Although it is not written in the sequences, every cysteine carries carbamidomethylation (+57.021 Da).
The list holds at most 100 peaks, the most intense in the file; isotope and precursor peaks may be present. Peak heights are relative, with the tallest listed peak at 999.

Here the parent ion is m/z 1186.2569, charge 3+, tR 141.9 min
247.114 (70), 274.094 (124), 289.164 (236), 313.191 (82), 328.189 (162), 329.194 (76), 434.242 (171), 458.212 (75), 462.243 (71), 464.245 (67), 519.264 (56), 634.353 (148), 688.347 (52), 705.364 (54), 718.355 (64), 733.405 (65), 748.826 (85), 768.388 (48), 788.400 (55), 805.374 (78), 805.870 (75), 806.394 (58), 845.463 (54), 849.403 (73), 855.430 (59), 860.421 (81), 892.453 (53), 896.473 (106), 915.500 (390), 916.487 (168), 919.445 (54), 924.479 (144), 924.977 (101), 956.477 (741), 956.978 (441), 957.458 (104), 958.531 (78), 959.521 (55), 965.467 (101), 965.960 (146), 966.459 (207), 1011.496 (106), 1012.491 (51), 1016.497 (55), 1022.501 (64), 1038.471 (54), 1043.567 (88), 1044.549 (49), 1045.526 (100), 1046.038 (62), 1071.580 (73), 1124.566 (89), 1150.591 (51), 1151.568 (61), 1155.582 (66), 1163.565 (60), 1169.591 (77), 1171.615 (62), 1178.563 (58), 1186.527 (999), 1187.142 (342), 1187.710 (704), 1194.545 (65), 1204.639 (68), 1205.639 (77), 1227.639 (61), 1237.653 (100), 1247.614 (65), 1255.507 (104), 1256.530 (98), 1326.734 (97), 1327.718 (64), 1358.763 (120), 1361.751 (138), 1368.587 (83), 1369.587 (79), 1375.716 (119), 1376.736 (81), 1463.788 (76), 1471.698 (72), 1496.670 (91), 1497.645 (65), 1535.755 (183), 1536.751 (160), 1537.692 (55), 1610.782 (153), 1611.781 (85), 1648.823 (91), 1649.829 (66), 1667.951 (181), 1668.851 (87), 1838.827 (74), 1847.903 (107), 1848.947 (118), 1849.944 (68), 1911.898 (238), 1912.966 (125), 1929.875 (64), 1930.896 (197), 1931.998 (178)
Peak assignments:
289.16,y2
705.36,y6
915.50,y8
1043.57,y9
1375.72,y12
1535.76,y13
768.39,y13 2+
1648.82,y14
1848.95,y16
718.36,b6
849.40,b7
1255.51,b10
1368.59,b11
1496.67,b12
748.83,b12 2+
805.37,b13 2+
1011.50,b17 2+
805.87,b13 2+ M+1
1369.59,b11 M+1
1536.75,y13 M+1
1649.83,y14 M+1
1849.94,y16 M+1
ID: RGEDLFMCMDIQLVEALCGFQKPISTLDNR
Match confidence: 99%
Mods: only the fixed ones | Molecular formula: C152H246N42O48S4 | Monoisotopic mass: 3555.6983 Da | Precursor error: +14.2 ppm | Matched intensity: 20% | Protein match: DnaJ homolog subfamily A member 1 (DNAJA1, P31689) | Protein positions: 254-283 | Protein's organism: Homo sapiens | Residues the ladder does not order: R1-F6, C8-D10, E15-A16, G19-Q21, P23-I24, S25-D28, N29-R30

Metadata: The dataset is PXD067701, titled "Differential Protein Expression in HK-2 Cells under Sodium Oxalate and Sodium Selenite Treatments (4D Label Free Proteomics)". Organism: Homo sapiens. The sample: strain: HK-2; material: cells. The digestion used trypsin. Data were collected with HCD fragmentation on Q Exactive.